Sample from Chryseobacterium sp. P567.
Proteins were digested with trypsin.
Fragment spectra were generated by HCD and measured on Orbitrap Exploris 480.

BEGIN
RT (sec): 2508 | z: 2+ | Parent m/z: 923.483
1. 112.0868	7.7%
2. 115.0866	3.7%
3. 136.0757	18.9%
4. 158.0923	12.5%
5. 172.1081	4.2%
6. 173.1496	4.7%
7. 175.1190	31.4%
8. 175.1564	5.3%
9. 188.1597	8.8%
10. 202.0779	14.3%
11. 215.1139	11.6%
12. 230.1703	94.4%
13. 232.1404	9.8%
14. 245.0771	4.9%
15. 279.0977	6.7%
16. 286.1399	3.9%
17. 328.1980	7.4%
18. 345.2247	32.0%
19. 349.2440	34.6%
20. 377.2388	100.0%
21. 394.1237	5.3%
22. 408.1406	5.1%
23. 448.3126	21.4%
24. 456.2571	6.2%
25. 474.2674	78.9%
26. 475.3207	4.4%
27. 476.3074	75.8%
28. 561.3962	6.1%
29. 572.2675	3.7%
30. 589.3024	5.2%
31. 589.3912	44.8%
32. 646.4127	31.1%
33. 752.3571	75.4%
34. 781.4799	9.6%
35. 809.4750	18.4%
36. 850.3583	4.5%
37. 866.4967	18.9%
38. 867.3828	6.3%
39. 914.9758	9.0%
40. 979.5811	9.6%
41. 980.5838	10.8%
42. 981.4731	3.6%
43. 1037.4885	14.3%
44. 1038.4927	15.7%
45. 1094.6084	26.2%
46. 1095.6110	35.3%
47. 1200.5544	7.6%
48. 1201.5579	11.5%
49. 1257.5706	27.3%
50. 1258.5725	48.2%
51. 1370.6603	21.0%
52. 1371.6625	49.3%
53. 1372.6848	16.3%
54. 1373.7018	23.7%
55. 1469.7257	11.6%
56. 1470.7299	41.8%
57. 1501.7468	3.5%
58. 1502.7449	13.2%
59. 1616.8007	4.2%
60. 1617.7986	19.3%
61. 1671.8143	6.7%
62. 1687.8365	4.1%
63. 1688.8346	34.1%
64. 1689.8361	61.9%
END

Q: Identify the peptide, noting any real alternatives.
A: [TMT6plex]-FVLGYGLDYDELGR [0.99]

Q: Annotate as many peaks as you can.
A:
mz,ion
112.0868,imm. R-NH3
136.0757,imm. Y
158.0923,y1-NH3
175.1190,y1
215.1139,y2-NH3
230.1703,intact tag
232.1404,y2
245.0771,internal DE
279.0977,internal DY
286.1399,internal GLD
328.1980,y3-NH3
345.2247,y3
349.2440,a1
377.2388,b1
394.1237,internal DYD
408.1406,internal YDE
448.3126,a2
456.2571,y4-H2O
474.2674,y4
476.3074,b2
561.3962,a3
572.2675,y5-NH3
589.3912,b3
646.4127,b4
752.3571,y6
781.4799,a5
809.4750,b5
850.3583,y7-NH3
866.4967,b6
867.3828,y7
914.9758,precursor-NH3²⁺
979.5811,b7
980.5838,b7 13C
1037.4885,y9
1038.4927,y9 13C
1094.6084,b8
1095.6110,b8 13C
1200.5544,y10
1257.5706,y11
1370.6603,y12
1469.7257,y13
1501.7468,b11